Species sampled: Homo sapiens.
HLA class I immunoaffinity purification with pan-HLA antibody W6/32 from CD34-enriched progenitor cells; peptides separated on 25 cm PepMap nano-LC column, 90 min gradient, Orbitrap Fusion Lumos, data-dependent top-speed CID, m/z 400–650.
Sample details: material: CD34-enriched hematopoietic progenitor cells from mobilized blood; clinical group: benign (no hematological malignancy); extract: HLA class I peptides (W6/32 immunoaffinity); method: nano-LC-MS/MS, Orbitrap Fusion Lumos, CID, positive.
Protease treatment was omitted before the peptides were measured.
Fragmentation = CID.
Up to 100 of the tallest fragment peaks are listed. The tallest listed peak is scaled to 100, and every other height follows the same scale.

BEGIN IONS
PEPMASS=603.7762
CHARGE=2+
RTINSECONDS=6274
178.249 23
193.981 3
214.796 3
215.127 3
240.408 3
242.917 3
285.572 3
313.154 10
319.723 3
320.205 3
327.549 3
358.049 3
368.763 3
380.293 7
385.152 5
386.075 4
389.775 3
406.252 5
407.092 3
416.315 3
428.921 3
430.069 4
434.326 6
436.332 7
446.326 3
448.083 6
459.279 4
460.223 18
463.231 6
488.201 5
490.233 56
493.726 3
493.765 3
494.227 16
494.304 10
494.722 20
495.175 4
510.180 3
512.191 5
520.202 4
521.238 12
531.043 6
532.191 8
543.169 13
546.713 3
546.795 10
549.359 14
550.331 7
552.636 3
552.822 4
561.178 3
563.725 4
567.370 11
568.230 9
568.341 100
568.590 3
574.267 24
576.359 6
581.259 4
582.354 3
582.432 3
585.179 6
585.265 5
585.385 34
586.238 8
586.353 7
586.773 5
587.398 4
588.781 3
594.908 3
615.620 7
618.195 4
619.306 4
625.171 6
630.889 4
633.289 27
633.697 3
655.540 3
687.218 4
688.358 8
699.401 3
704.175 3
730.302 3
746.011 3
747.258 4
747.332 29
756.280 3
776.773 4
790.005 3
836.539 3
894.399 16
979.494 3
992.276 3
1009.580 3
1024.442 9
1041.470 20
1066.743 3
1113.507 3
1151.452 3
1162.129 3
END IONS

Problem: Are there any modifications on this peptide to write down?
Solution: No, none to report.

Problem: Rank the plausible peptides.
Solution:
* NFEELNFFF: near certain

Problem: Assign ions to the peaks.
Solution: y2 313.15; y3 460.22; b4 520.20; y4 574.27; b5 633.29; b6-NH3 730.30; b6 747.33; b7 894.40; b8-NH3 1024.44; b8 1041.47

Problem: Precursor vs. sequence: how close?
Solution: Calc. m/z 603.7769, error -1.2 ppm.